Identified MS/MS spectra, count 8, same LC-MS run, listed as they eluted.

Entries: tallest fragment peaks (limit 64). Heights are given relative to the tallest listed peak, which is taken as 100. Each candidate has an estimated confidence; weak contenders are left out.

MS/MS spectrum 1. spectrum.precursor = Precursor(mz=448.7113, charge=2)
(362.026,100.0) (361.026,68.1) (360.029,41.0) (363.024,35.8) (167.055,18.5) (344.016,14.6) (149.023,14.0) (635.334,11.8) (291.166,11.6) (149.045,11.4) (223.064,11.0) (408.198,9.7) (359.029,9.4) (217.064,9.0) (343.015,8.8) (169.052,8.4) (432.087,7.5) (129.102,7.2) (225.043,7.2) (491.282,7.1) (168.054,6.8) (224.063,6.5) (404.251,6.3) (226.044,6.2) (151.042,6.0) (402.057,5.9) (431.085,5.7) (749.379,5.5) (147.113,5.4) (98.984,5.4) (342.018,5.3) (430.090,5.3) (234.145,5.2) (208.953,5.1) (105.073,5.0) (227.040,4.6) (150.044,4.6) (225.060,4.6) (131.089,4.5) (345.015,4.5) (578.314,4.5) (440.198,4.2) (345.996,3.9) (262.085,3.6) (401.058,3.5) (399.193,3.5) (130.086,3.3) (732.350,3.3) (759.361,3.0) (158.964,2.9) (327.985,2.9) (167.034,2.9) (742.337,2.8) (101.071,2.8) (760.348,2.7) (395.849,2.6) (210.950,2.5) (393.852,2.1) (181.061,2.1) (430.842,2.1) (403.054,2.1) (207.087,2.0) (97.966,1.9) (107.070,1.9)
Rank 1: M(ox)NGSSLGSK
Confidence: strong
Mods: oxidation on M1; Precursor mass error: +1.2 ppm; Cleavages seen: 8 of 8; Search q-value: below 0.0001
Labelled peaks: y7+ = 635.334; y3+ = 291.166; y1-H2O+ = 129.102; y5+ = 491.282; y4+ = 404.251; y8+ = 749.379; y1+ = 147.113; y2+ = 234.145; y6+ = 578.314; precursor-NH3++ = 440.198; b2+ = 262.085; y1-NH3+ = 130.086; y8-NH3+ = 732.350

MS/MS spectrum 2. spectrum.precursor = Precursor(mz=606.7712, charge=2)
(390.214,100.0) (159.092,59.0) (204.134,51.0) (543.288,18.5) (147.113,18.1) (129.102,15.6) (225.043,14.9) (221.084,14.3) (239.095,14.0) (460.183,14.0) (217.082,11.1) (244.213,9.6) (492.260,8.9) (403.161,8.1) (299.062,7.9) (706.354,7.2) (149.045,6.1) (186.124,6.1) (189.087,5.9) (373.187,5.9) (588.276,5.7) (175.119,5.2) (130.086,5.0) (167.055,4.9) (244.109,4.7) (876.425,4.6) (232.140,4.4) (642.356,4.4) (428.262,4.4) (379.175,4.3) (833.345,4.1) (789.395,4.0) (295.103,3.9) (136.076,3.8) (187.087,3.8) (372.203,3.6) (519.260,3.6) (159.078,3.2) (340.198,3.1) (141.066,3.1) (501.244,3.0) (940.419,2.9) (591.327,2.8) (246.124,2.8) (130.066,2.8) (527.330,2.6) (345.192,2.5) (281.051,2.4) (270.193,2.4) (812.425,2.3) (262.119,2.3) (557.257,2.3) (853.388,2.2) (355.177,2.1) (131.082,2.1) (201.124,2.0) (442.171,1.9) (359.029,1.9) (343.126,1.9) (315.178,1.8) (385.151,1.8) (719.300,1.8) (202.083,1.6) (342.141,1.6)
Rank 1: GTNSM(ox)DVLM(ox)GR
Confidence: strong
Mods: oxidation on M5 and oxidation on M9; Precursor mass error: +0.3 ppm; Cleavages seen: 9 of 10; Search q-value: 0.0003; Taxon: Entamoeba histolytica
Labelled peaks: y4+ = 492.260; y6+ = 706.354; y1+ = 175.119; y8-CH4SO+ = 876.425; y2+ = 232.140; y6-CH4SO+ = 642.356; y4-CH4SO+ = 428.262; y3+ = 379.175; y7-CH4SO+ = 789.395; b2+ = 159.078; b2-H2O+ = 141.066; y8+ = 940.419; y5+ = 591.327; y5-CH4SO+ = 527.330; y7+ = 853.388; a2+ = 131.082; b4-NH3+ = 343.126; y3-CH4SO+ = 315.178; b4-H2O+ = 342.141

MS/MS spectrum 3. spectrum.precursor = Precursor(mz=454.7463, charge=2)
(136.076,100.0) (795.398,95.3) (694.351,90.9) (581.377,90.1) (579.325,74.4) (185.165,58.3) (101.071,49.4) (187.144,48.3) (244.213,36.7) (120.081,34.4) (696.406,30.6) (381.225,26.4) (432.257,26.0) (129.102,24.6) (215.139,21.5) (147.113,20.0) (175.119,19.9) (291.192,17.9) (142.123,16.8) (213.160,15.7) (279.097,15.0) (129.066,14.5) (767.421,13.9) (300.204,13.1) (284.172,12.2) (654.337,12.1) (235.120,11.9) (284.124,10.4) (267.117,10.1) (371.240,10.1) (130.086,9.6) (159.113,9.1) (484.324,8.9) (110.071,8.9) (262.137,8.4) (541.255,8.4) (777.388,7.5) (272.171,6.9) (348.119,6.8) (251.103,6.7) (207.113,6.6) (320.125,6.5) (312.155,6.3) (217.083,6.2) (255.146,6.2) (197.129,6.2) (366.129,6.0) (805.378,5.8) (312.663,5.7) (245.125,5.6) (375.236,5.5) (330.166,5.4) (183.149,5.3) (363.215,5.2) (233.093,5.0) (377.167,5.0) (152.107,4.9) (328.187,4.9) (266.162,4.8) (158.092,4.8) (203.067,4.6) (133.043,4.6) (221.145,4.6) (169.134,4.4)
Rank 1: ITDFGLSR
Confidence: very strong
Mods: none; Precursor mass error: +1.9 ppm; Cleavages seen: 6 of 7
Labelled peaks: y7+ = 795.398; y6+ = 694.351; y5+ = 579.325; a2+ = 187.144; F immonium = 120.081; y4+ = 432.257; b2+ = 215.139; y1+ = 175.119; y7-H2O+ = 777.388; int(DFG) = 320.125; b3-H2O+ = 312.155; b2-H2O+ = 197.129; y2-NH3+ = 245.125; y3+ = 375.236; b3+ = 330.166; y1-NH3+ = 158.092
Probably co-isolated: GAYDSVLLC(cam)PHK (3+), giving b2+ = 129.066; y1+ = 147.113; y2+ = 284.172; y3+ = 381.225; y4+ = 541.255; y5+ = 654.337; y6+ = 767.421

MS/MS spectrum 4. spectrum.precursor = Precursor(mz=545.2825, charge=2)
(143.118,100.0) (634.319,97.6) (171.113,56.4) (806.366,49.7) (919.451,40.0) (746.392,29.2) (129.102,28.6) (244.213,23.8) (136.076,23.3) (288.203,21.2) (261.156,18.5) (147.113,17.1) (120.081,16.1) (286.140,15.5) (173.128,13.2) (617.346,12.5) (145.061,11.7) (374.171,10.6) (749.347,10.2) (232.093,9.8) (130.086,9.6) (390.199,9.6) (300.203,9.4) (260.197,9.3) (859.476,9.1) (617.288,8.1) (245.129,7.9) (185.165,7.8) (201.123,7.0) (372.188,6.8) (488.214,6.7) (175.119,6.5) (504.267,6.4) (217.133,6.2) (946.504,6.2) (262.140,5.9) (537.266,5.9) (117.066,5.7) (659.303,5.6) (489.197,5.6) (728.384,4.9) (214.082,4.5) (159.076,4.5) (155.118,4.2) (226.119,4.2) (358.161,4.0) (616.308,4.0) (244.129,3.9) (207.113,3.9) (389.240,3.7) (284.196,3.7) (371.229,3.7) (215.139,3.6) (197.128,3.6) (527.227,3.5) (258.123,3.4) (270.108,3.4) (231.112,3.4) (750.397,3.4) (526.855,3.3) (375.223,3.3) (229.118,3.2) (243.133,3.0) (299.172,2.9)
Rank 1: AVIGDPFENK
Confidence: very strong
Mods: none; Precursor mass error: +0.2 ppm; Cleavages seen: 8 of 9; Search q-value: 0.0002; Taxon: Entamoeba histolytica
Labelled peaks: a2+ = 143.118; y5+ = 634.319; b2+ = 171.113; y7+ = 806.366; y8+ = 919.451; y1-H2O+ = 129.102; y2+ = 261.156; y1+ = 147.113; F immonium = 120.081; int(IGD) = 286.140; int(PFE) = 374.171; y6+ = 749.347; y1-NH3+ = 130.086; y3+ = 390.199; y5-NH3+ = 617.288; int(PF) = 245.129; y3-H2O+ = 372.188; int(PFEN) = 488.214; int(PF-CO) = 217.133; y4+ = 537.266; int(DPFE) = 489.197; y5-H2O+ = 616.308; y2-NH3+ = 244.129; b3+ = 284.196; int(GDP) = 270.108
Probably co-isolated: SGSLELDELK (2+), giving b2+ = 145.061; b3+ = 232.093; y2+ = 260.197; y3+ = 389.240; y4+ = 504.267; y5+ = 617.346; y6+ = 746.392; y7+ = 859.476; y8+ = 946.504

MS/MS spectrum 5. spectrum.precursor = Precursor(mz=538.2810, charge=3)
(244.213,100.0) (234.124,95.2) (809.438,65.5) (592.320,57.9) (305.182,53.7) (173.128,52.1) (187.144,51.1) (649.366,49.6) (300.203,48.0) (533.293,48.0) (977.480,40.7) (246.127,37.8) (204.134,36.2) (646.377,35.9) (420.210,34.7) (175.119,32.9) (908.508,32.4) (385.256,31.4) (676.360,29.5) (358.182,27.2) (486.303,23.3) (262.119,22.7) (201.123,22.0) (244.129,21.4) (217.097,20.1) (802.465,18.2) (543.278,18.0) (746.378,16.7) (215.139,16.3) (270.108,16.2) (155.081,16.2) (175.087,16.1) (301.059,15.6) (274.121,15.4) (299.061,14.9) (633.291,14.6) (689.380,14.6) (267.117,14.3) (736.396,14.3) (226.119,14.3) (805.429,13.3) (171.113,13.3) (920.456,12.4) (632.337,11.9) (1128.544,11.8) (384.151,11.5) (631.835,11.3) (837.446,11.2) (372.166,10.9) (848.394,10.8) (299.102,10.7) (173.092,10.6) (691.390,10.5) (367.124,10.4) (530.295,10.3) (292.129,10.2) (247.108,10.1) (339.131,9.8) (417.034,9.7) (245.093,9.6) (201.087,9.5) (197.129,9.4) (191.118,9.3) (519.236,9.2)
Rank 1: NFAEDKVYLLDTGK
Confidence: very strong
Mods: none; Precursor mass error: +4.2 ppm; Cleavages seen: 8 of 13; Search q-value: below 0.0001; Taxon: Entamoeba histolytica
Labelled peaks: a2+ = 234.124; y7+ = 809.438; y3+ = 305.182; y5+ = 533.293; y2+ = 204.134; y6+ = 646.377; y4+ = 420.210; y8+ = 908.508; y12++ = 676.360; b2+ = 262.119; y11-H2O++ iso1 = 632.337; y11-H2O++ = 631.835; b2-NH3+ = 245.093
Probably co-isolated: FSHFLM(ox)TSYTPLR (3+), giving y1+ = 175.119; b3+ = 372.166; y3+ = 385.256; y4+ = 486.303; b4+ = 519.236; y5+ = 649.366; y6+ = 736.396; y7+ = 837.446

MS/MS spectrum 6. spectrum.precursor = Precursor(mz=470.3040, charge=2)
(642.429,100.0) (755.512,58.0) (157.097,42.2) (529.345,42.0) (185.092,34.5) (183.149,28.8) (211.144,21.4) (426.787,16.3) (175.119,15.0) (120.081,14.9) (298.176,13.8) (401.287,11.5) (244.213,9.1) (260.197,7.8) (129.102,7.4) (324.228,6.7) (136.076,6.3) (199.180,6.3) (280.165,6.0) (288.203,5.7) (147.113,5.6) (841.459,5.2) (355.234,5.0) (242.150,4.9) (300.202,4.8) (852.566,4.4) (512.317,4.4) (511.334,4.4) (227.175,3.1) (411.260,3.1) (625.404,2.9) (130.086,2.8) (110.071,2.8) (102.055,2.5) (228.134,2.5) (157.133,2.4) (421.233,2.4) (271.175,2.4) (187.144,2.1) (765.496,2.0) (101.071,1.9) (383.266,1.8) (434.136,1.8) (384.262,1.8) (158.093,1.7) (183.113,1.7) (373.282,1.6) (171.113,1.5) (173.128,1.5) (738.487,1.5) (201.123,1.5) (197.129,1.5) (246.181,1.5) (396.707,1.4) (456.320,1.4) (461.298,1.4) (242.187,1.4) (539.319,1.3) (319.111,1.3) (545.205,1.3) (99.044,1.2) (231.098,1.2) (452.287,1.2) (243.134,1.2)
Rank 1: SPILQLLR
Confidence: very strong
Mods: none; Precursor mass error: +2.3 ppm; Cleavages seen: 7 of 7; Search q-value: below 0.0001; Taxon: Entamoeba histolytica
Labelled peaks: y5+ = 642.429; y6+ = 755.512; a2+ = 157.097; y4+ = 529.345; b2+ = 185.092; int(PI-CO) = 183.149; int(PI) = 211.144; y7++ = 426.787; y1+ = 175.119; b3+ = 298.176; y3+ = 401.287; int(PIL) = 324.228; int(IL-CO) = 199.180; b3-H2O+ = 280.165; y2+ = 288.203; int(ILQ) = 355.234; int(LQ) = 242.150; y7+ = 852.566; y4-NH3+ = 512.317; y4-H2O+ = 511.334; int(IL) = 227.175; b4+ = 411.260; y5-NH3+ = 625.404; y2-NH3+ = 271.175; Q immonium = 101.071; a4+ = 383.266; y3-NH3+ = 384.262; y1-NH3+ = 158.093; y6-NH3+ = 738.487; precursor-H2O++ = 461.298; b5+ = 539.319; int(PILQ) = 452.287

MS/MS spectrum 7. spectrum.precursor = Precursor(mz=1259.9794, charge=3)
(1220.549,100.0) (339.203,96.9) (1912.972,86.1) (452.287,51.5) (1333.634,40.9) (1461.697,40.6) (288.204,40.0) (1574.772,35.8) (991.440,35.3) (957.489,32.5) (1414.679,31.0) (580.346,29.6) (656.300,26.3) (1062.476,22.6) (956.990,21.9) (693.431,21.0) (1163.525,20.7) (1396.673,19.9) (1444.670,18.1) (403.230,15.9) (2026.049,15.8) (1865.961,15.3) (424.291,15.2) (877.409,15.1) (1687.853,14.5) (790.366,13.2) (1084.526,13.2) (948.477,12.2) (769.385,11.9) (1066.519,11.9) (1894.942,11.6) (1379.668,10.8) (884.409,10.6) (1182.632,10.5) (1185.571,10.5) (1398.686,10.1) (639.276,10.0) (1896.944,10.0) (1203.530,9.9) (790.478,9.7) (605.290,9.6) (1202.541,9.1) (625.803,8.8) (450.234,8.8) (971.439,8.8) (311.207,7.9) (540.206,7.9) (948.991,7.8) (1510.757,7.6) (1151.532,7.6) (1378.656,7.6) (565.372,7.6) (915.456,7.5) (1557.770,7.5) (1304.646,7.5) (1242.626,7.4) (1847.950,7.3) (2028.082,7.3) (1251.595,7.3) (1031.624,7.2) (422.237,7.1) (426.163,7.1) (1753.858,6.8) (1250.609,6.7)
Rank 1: NQGEQVLDSLTTQPQLLPQIIQLGTANSGQSDDIR
Confidence: very strong
Mods: none; Precursor mass error: -0.5 ppm; Cleavages seen: 22 of 34; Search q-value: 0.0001; Taxon: Entamoeba histolytica
Labelled peaks: y12+ = 1220.549; int(PQL) = 339.203; y18+ = 1912.972; int(PQLL) = 452.287; y13+ = 1333.634; y14+ = 1461.697; y2+ = 288.204; y15+ = 1574.772; y9+ = 991.440; y18++ iso1 = 957.489; b13+ = 1414.679; int(PQIIQ) = 580.346; b6+ = 656.300; y10+ = 1062.476; y18++ = 956.990; int(PQIIQL) = 693.431; y11+ = 1163.525; b13-H2O+ = 1396.673; y14-NH3+ = 1444.670; y3+ = 403.230; y19+ = 2026.049; b17+ = 1865.961; y8+ = 877.409; y16+ = 1687.853; y7+ = 790.366; b10+ = 1084.526; y18-NH3++ = 948.477; b7+ = 769.385; b10-H2O+ = 1066.519; y18-H2O+ = 1894.942; b8+ = 884.409; y22++ = 1182.632; b11+ = 1185.571; b6-NH3+ = 639.276; y12-NH3+ = 1203.530; y5+ = 605.290; y12-H2O+ = 1202.541; b9+ = 971.439; b5-NH3+ = 540.206; y15-NH3+ = 1557.770; b17-H2O+ = 1847.950

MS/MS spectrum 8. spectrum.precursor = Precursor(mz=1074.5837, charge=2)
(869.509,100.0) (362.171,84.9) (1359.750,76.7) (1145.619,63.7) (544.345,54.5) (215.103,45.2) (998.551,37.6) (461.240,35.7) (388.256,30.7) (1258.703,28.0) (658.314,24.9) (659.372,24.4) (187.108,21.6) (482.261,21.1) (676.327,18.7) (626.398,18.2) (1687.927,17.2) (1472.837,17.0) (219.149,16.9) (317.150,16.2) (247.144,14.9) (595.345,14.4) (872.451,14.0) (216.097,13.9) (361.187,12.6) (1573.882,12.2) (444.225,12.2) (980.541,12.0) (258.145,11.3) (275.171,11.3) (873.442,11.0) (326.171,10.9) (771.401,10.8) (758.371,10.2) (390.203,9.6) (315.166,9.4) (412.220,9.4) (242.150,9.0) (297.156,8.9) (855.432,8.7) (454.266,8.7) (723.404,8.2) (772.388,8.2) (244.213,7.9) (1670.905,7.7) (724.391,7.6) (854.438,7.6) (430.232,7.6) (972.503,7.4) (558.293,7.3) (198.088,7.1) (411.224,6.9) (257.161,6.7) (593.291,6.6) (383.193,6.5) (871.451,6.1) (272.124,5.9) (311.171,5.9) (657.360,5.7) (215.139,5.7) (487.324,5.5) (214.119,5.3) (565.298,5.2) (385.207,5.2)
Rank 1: DVFVNTITLFEPIDGVIQK
Confidence: very strong
Mods: none; Precursor mass error: +0.7 ppm; Cleavages seen: 15 of 18; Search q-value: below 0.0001; Taxon: Entamoeba histolytica
Labelled peaks: y8+ = 869.509; b3+ = 362.171; y12+ = 1359.750; y10+ = 1145.619; y5+ = 544.345; b2+ = 215.103; y9+ = 998.551; b4+ = 461.240; y3+ = 388.256; y11+ = 1258.703; b6-H2O+ = 658.314; y6+ = 659.372; a2+ = 187.108; int(PIDGV) = 482.261; b6+ = 676.327; y15+ = 1687.927; y13+ = 1472.837; int(VF-CO) = 219.149; int(VF) = 247.144; int(PIDGVI) = 595.345; b8-H2O+ = 872.451; int(NT) = 216.097; int(FVN) = 361.187; y14+ = 1573.882; y9-H2O+ = 980.541; y2-NH3+ = 258.145; y2+ = 275.171; b8-NH3+ = 873.442; int(PID) = 326.171; b7-H2O+ = 771.401; int(LFE) = 390.203; int(VNT) = 315.166; int(IQ) = 242.150; int(VNT-H2O) = 297.156; b7-NH3+ = 772.388; y15-NH3+ = 1670.905; int(NTIT) = 430.232; int(NT-H2O) = 198.088; y2-H2O+ = 257.161; int(PIDG) = 383.193; int(DGV) = 272.124; int(TI) = 215.139; y4+ = 487.324; int(VN) = 214.119; int(IDGV) = 385.207

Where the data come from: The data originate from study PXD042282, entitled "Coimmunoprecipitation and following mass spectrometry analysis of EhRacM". Sample origin: Entamoeba histolytica HM-1:IMSS. Sample details: strain: HM-1:IMSS; material: trophozoites; genotype: empty vector (pEhEx-HA mock); treatment: DSP crosslinking; medium: BIS medium; extract: anti-HA co-immunoprecipitation eluate. Protein digestion was performed with trypsin. The instrument in this experiment was Orbitrap Fusion Lumos.